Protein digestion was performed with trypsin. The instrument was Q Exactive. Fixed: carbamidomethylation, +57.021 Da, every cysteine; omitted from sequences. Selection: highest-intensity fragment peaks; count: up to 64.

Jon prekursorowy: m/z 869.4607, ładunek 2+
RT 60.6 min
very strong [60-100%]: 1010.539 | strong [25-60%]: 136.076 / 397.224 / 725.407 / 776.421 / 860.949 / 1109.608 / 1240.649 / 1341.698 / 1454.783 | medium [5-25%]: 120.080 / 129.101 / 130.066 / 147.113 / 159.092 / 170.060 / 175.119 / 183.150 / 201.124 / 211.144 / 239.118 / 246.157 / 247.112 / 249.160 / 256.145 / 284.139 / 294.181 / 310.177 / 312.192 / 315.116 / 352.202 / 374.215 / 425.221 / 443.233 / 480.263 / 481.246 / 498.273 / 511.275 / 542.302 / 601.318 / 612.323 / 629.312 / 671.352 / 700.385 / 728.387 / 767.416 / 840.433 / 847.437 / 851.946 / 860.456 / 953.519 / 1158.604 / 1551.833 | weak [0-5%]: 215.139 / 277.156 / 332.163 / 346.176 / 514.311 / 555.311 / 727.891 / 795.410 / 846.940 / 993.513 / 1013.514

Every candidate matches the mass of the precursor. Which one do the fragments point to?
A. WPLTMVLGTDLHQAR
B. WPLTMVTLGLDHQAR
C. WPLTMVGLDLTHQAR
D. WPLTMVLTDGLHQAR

Answer: C (WPLTMVGLDLTHQAR).

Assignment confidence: confident, 99%
Interpreted peaks:
- 175.12: y(1)
- 246.16: y(2)
- 374.22: y(3)
- 511.28: y(4)
- 612.32: y(5)
- 725.41: y(6)
- 840.43: y(7)
- 953.52: y(8)
- 1010.54: y(9)
- 1109.61: y(10)
- 555.31: y(10)^2
- 1240.65: y(11)
- 1341.70: y(12)
- 671.35: y(12)^2
- 1454.78: y(13)
- 727.89: y(13)^2
- 1551.83: y(14)
- 776.42: y(14)^2
- 284.14: b(2)
- 397.22: b(3)
- 498.27: b(4)
- 629.31: b(5)
- 728.39: b(6)
- 1013.51: b(9)
- 993.51: y(9)-NH3
- 480.26: b(4)-H2O
- 256.15: a(2)
- 601.32: a(5)
- 700.39: a(6)
- 860.46: p-H2O^2
- 860.95: p-NH3^2
- 183.15: int(PL-CO)
- 211.14: int(PL)
- 215.14: int(LT)
- 239.12: int(TH)
- 294.18: int(PLT-H2O)
- 312.19: int(PLT)
- 332.16: int(TMV)
- 346.18: int(LTM)
- 352.20: int(LTH)
- 443.23: int(PLTM)
- 542.30: int(PLTMV)
- 159.09: Imm-W